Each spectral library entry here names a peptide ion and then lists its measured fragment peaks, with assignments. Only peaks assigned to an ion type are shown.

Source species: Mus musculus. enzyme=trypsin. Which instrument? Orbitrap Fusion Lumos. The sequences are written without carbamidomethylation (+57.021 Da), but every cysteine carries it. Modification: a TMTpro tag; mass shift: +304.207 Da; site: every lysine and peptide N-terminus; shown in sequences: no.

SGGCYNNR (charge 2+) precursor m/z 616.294
112.09 6 imm R-NH3
136.08 22 imm Y
158.09 8 y1-NH3+
175.12 34 y1+
272.14 14 y2-NH3+
289.16 7 y2+
305.21 7 cleaved tag
386.18 12 y3-NH3+
392.25 8 b1+
403.20 5 y3+
449.27 5 b2+
506.29 14 b3+
549.24 4 y4-NH3+
566.27 7 y4+
607.78 4 p-NH3++
638.33 12 a4+
666.32 32 b4+
783.32 4 y6+
801.39 9 a5+
829.38 8 b5+
840.34 13 y7+
943.42 8 b6+
1231.58 100 p+
ID confidence: 99%